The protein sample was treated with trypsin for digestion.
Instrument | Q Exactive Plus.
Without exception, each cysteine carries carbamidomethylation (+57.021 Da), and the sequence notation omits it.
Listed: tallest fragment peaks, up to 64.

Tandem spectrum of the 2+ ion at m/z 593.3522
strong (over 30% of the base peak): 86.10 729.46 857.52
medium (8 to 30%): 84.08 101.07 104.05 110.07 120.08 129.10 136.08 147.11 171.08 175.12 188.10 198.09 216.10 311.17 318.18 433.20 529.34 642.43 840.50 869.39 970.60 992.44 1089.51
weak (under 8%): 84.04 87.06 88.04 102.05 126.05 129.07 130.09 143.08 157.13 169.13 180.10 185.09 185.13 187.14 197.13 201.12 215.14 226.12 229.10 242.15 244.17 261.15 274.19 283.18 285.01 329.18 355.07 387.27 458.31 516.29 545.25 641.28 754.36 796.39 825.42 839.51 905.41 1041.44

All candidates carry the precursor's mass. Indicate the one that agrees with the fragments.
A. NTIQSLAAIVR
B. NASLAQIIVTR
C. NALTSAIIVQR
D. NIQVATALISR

A, sequence NTIQSLAAIVR.

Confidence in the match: almost certain
Assigned peaks: Q-NH3 immonium 84.04; L/I immonium 86.10; a1 87.06; Q immonium 101.07; int AA 143.08; int LA-CO 157.13; y1 175.12; int LA 185.13; int TI-CO 187.14; a2 188.10; int TI-H2O 197.13; b2-H2O 198.09; int SL 201.12; int TI 215.14; b2 216.10; int IQ 242.15; y2 274.19; b3-H2O 311.17; b3 329.18; y3 387.27; y4 458.31; y5 529.34; y6 642.43; y7 729.46; y8-H2O 839.51; y8-NH3 840.50; y8 857.52; y9 970.60